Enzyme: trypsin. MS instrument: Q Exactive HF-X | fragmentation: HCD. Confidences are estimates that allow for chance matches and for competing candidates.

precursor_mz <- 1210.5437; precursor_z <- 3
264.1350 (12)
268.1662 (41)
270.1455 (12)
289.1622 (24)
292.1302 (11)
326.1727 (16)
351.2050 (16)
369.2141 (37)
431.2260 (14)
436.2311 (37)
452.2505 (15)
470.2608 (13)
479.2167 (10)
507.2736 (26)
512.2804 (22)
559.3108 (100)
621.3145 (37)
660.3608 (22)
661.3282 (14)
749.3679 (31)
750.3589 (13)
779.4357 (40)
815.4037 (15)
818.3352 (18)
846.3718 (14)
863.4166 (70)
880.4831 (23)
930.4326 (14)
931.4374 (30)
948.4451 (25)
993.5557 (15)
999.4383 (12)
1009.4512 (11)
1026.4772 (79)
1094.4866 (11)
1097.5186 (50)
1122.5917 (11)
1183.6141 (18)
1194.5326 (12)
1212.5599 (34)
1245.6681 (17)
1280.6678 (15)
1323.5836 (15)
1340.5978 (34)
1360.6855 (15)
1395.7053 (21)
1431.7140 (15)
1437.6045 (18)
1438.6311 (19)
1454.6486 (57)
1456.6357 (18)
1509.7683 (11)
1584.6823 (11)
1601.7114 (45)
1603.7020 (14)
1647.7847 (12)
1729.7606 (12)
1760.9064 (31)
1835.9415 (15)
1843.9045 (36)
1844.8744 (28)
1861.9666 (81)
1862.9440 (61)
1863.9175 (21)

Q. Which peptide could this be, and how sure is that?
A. YSLDQNNIYQQANSFNQFNENAYNQNAFNR - 0.99

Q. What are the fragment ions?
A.
| m/z | ion |
|---|---|
| 264.1350 | internal YQ-CO |
| 289.1622 | y2+ |
| 292.1302 | internal YQ |
| 436.2311 | y3+ |
| 479.2167 | b4+ |
| 507.2736 | y4+ |
| 621.3145 | y5+ |
| 749.3679 | y6+ |
| 818.3352 | b7-NH3+ |
| 846.3718 | y7-NH3+ |
| 863.4166 | y7+ |
| 930.4326 | b8-H2O+ |
| 948.4451 | b8+ |
| 1009.4512 | y8-NH3+ |
| 1026.4772 | y8+ |
| 1094.4866 | b9-NH3+ |
| 1097.5186 | y9+ |
| 1194.5326 | y10-NH3+ |
| 1323.5836 | y11-NH3+ |
| 1340.5978 | y11+ |
| 1437.6045 | y12-NH3+ |
| 1454.6486 | y12+ |
| 1584.6823 | y13-NH3+ |
| 1601.7114 | y13+ |
| 1729.7606 | y14+ |